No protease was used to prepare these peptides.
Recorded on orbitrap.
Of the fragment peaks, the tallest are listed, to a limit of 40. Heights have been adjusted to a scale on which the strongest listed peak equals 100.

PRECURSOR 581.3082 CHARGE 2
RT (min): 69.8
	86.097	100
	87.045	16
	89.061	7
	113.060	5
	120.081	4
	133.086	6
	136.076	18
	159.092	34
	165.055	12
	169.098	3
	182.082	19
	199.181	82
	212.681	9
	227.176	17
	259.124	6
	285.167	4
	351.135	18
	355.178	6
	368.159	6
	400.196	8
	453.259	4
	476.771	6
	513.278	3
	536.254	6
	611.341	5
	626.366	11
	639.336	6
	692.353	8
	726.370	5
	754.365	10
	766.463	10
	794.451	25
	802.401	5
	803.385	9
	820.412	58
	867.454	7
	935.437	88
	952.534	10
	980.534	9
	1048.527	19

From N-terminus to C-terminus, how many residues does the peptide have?
9 amino acid residues.

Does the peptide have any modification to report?
No.

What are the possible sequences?
  LLDQRPAWY: 99%

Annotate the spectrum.
y1 (182.082) | y2 (368.159) | y4 (536.254) | y5 (692.353) | y6 (820.412) | y7 (935.437) | y8 (1048.527) | b2 (227.176) | b5 (626.366) | b7 (794.451) | b8 (980.534) | y6-NH3 (803.385) | a2 (199.181) | a7 (766.463) | a8 (952.534) | internal-PA (169.098) | internal-QR (285.167) | internal-PAW (355.178) | internal-DQR (400.196) | internal-QRPA (453.259) | internal-LDQR (513.278) | Imm-L/I (86.097) | Imm-Y (136.076) | Imm-W (159.092)